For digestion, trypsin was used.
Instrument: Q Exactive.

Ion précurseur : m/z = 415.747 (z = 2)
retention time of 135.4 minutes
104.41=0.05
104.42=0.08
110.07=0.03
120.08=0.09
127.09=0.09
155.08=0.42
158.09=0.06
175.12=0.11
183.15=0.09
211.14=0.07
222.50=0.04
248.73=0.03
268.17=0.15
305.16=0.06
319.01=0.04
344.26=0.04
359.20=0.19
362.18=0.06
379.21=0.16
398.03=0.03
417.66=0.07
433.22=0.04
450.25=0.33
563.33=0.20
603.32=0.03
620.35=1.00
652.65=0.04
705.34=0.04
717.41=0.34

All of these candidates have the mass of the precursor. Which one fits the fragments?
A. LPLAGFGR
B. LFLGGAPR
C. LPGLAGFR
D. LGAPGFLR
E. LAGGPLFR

C - LPGLAGFR. Looking at matched b and y ions, we get 6 for A, 3 for B, 9 for C, 3 for D and 3 for E.

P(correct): 99%
Ion assignments: 175.12 is y1 | 379.21 is y3 | 450.25 is y4 | 563.33 is y5 | 620.35 is y6 | 717.41 is y7 | 359.20 is y7 2+ | 211.14 is b2 | 268.17 is b3 | 158.09 is y1-NH3 | 305.16 is y2-NH3 | 362.18 is y3-NH3 | 433.22 is y4-NH3 | 603.32 is y6-NH3 | 183.15 is a2 | 127.09 is internal-PG-CO | 155.08 is internal-PG | 120.08 is imm. F